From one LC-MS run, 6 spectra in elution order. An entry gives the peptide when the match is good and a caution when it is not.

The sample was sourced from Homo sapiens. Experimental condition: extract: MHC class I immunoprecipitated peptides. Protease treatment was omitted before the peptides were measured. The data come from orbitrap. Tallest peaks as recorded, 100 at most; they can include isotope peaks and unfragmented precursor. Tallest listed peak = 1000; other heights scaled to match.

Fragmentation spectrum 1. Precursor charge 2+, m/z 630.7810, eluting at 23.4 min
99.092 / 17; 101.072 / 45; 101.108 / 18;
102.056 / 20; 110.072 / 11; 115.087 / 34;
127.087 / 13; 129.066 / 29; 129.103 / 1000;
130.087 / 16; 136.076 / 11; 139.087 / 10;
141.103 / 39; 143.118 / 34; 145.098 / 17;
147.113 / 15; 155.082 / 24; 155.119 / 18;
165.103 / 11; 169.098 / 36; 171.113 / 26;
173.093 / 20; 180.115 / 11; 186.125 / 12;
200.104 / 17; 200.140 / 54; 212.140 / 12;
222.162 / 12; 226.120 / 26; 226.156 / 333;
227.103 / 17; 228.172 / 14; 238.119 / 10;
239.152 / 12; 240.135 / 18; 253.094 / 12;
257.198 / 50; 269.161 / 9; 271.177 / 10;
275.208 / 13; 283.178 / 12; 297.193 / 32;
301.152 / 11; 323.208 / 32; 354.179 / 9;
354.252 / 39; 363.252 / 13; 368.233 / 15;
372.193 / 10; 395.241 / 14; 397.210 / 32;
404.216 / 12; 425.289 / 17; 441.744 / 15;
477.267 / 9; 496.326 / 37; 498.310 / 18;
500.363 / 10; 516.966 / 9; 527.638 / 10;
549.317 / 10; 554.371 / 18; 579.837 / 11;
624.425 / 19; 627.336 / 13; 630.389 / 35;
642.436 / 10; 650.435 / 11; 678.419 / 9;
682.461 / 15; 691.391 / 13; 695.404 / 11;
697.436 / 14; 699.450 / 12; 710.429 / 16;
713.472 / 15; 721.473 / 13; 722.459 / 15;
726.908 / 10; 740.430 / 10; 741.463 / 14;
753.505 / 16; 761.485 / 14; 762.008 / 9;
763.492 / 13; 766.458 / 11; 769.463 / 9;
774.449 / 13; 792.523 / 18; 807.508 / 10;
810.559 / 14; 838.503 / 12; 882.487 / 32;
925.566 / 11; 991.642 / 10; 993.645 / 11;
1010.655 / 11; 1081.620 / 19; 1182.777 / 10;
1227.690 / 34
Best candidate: unassigned

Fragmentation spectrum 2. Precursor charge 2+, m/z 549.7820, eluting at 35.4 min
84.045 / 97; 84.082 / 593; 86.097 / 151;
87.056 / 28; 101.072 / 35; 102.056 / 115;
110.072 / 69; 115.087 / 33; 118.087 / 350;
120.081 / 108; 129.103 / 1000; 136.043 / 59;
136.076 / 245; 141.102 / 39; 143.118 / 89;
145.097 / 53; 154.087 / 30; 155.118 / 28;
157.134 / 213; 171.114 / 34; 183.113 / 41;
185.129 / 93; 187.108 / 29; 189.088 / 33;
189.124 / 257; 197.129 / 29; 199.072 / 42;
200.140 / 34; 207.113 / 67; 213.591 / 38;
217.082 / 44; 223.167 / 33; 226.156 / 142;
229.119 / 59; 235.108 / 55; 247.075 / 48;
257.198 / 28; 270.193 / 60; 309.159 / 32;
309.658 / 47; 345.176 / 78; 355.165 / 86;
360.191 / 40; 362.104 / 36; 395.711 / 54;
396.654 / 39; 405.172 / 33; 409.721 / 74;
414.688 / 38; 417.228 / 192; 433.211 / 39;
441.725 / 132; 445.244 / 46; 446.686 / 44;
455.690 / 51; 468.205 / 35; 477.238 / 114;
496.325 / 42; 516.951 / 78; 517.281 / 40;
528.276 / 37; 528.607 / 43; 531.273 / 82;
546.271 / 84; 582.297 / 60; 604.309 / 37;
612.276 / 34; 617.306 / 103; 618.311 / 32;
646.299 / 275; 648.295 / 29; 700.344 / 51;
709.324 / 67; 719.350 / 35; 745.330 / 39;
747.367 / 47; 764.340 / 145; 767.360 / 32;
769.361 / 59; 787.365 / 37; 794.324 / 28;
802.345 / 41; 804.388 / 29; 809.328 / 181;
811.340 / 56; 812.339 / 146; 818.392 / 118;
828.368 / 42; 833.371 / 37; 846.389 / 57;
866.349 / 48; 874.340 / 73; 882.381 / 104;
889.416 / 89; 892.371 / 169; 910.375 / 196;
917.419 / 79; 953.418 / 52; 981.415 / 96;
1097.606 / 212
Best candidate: KM[+15.9949]EKDVYAV
Reliability: 45%
Alternatives: nothing close
Annotated peaks: 84.045: imm. E-H2O, 84.082: imm. K-NH3, 102.056: imm. E, 118.087: y1, 136.076: imm. Y, 171.114: y2-H2O, 189.124: y2, 405.172: b3, 648.295: b5, 747.367: b6, 953.418: y8-NH3

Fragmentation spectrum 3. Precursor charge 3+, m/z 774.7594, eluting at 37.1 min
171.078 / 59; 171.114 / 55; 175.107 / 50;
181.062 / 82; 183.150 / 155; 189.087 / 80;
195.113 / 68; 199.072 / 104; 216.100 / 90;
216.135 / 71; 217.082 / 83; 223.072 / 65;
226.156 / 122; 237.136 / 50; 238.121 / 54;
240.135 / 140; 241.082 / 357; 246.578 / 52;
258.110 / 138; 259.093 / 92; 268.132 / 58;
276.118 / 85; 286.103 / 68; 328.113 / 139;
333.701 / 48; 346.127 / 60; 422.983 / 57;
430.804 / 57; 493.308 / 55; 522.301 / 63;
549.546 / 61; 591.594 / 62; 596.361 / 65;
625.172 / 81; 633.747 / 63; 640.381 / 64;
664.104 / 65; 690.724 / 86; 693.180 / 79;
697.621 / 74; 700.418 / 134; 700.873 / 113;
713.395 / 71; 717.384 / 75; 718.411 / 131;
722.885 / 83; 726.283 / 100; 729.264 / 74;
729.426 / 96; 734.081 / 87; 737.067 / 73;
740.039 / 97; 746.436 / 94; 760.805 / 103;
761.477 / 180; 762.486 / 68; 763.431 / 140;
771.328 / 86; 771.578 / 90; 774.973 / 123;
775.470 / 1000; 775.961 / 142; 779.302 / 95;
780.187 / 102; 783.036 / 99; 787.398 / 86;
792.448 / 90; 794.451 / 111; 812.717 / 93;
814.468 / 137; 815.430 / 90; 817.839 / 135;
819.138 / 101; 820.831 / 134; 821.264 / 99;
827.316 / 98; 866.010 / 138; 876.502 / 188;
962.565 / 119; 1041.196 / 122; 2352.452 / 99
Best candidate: unidentified

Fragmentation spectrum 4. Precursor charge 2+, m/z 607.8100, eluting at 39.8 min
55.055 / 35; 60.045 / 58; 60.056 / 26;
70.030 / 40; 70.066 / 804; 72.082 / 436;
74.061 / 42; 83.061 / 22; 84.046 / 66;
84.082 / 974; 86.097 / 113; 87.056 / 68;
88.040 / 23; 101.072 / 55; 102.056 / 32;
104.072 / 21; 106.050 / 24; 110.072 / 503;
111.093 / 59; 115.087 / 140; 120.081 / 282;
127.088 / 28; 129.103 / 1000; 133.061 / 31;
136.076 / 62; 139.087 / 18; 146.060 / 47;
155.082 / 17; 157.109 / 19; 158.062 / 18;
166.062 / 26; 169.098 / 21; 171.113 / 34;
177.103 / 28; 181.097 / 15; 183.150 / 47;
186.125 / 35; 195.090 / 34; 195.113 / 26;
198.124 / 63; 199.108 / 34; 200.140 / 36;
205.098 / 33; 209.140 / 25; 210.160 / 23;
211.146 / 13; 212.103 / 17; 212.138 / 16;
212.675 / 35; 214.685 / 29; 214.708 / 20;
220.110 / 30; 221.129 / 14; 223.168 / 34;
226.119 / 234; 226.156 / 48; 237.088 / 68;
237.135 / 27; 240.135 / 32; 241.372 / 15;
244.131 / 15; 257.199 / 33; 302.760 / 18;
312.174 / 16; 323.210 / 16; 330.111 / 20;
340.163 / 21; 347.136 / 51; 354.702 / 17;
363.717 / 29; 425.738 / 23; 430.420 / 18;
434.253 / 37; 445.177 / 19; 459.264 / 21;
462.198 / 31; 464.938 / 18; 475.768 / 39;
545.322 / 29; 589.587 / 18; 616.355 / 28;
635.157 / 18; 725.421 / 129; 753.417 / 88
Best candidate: no reliable match

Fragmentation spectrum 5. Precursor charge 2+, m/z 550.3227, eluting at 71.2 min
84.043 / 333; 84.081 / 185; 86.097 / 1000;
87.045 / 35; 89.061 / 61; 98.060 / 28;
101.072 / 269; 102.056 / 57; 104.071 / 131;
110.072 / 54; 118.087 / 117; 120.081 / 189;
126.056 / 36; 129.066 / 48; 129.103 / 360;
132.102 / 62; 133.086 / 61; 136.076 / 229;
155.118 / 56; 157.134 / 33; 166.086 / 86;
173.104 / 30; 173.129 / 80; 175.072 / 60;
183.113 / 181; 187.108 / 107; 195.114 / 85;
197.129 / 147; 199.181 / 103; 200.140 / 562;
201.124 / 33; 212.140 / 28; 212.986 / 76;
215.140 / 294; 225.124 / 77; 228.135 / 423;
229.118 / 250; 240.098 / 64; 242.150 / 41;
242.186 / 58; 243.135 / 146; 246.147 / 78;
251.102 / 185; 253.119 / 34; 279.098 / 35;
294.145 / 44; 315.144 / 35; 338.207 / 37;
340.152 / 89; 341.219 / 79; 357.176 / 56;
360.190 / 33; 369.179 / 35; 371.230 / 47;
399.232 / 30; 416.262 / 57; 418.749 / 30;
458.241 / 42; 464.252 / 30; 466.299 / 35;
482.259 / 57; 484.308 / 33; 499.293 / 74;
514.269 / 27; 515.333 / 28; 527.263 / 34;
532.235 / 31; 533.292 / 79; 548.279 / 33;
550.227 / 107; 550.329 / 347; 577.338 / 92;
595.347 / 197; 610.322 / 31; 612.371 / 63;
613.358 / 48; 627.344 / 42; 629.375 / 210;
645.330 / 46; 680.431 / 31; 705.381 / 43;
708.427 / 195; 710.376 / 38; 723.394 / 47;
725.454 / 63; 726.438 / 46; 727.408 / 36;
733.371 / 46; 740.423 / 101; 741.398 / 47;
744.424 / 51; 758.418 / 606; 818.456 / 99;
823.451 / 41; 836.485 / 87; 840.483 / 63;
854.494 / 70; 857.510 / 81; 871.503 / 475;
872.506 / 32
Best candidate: ELLKELQQV
Reliability: 99%
Alternatives: nothing close
Modifications: none
Formula: C49H86N12O16
Share of listed intensity explained: 39%
Source protein: N-acetylglucosamine-1-phosphotransferase subunits alpha/beta (GNPTAB, Q3T906)
Taxon: Homo sapiens
Annotated peaks: 84.043: imm. E-H2O, 84.081: imm. K-NH3, 86.097: imm. L/I, 101.072: imm. Q, 102.056: a1, 118.087: y1, 215.140: a2, 225.124: b2-H2O, 228.135: y2-H2O, 229.118: y2-NH3, 243.135: b2, 246.147: y2, 338.207: b3-H2O, 357.176: y3-NH3, 371.230: internal LKE, 418.749: b7-H2O(2+), 466.299: b4-H2O, 484.308: b4, 595.347: b5-H2O, 613.358: b5, 708.427: b6-H2O, 726.438: b6, 727.408: y6-NH3, 744.424: y6, 836.485: b7-H2O, 840.483: y7-NH3, 854.494: b7, 857.510: y7

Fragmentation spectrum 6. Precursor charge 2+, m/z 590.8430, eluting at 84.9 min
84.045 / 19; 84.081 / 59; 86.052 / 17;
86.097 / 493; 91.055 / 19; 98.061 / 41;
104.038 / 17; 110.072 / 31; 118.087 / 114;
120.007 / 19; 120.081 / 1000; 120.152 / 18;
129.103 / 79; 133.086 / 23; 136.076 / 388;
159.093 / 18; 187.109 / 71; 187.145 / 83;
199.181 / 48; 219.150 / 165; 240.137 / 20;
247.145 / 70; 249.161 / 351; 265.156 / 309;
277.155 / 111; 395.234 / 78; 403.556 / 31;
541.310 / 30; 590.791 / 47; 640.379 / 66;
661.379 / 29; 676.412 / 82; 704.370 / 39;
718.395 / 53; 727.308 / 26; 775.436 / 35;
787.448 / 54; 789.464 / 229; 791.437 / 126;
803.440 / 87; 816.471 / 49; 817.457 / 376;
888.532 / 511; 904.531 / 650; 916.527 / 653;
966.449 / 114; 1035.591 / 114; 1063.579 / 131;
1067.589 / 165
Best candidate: IYIDRGVVFV
Reliability: 99%
Alternatives: nothing close
Modifications: none
Formula: C57H89N13O14
Share of listed intensity explained: 79%
Source protein: Tuftelin-interacting protein 11 (TFIP11, Q9UBB9)
Taxon: Homo sapiens
Annotated peaks: 86.097: imm. L/I, 118.087: y1, 120.081: imm. F, 136.076: imm. Y, 247.145: y2-H2O, 249.161: a2, 265.156: y2, 277.155: b2, 661.379: b5, 676.412: y6, 718.395: b6, 789.464: a7, 791.437: y7, 817.457: b7, 888.532: a8, 904.531: y8, 916.527: b8, 1063.579: b9, 1067.589: y9